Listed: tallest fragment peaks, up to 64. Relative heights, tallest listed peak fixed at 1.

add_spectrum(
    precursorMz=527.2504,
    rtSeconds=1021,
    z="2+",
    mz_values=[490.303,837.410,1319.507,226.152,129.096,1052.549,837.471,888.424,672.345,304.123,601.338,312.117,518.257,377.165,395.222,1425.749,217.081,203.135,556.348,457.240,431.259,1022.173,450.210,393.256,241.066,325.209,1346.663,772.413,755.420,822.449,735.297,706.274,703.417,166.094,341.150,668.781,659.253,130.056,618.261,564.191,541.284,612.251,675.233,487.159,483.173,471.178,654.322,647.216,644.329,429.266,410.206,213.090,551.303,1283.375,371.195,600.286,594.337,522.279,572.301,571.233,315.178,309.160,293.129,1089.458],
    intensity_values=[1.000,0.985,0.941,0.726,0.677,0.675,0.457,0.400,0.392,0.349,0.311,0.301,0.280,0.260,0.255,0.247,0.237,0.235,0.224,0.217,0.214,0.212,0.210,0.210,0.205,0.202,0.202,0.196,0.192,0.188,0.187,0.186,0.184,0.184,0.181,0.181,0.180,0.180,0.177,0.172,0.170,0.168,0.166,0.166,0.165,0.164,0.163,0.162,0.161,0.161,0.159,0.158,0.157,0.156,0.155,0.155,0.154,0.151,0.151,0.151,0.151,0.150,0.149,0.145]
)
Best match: SESMEPKVF
Certainty: almost certain
Not ruled out: none found
Mods: none
Bonds covered: 5 of 8
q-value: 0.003
From protein: Protein PRR14L (PRR14L, Q5THK1)
Measured neutral mass: 1052.486 Da
Labelled peaks: 393.256 = y_3, 490.303 = y_4, 837.410 = y_7, 217.081 = b_2, 304.123 = b_3, 564.191 = b_5, 888.424 = b_8, 601.338 = y_5-H2O, 410.206 = y_7-H2O(2+), 518.257 = prec-H2O(2+)

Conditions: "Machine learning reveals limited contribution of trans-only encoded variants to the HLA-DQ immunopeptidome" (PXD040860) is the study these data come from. The material is from Homo sapiens. Sample details: run type: fraction series; strain: IHW09063; material: HLA-homozygous B lymphoblastoid cells; medium: RPMI with 15% fetal bovine serum and sodium pyruvate; extract: HLA-DQ-bound peptides (SPVL3 antibody affinity eluate); fraction: RP-HPLC fraction 19. No protease step here; the peptides were measured undigested. Source instrument: TripleTOF 5600.